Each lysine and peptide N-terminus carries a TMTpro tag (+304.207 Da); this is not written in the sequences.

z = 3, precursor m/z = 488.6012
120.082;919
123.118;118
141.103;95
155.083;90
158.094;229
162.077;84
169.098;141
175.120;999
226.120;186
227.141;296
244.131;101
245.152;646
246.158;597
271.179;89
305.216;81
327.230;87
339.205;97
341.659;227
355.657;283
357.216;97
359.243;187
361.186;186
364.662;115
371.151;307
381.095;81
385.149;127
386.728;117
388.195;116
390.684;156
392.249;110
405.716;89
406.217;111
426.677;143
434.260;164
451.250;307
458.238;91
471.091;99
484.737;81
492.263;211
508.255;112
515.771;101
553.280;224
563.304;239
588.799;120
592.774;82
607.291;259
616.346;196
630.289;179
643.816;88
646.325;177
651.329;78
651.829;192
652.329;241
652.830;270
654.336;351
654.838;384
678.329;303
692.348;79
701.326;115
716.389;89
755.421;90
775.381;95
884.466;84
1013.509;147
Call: EEERQEALR
Confidence in the match: 99%
PTMs: only the fixed ones; Elemental formula: C54[13C]7H103N17[15N]2O22; Theoretical neutral mass: 1462.7701 Da; Error: +8.0 ppm; Matched intensity: 28%; Cleavages seen: 7 of 8; Observed mass: 1462.782 Da
Annotated peaks: 158.094 (y1-NH3), 175.120 (y1), 271.179 (y2-NH3), 305.216 (whole tag), 359.243 (y3), 386.728 (y6++), 434.260 (b1), 451.250 (y7++), 515.771 (y8++), 553.280 (b6++), 563.304 (b2), 588.799 (b7++), 616.346 (y5), 692.348 (b3), 755.421 (y6-NH3), 884.466 (y7-NH3), 1013.509 (y8-NH3)

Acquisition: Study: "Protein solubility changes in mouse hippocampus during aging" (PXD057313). The sample originates from Mus musculus. Sample conditions: run type: fraction series; material: hippocampus; fraction: 8. Proteolysis: trypsin. Which instrument and fragmentation? Orbitrap Exploris 480 and HCD.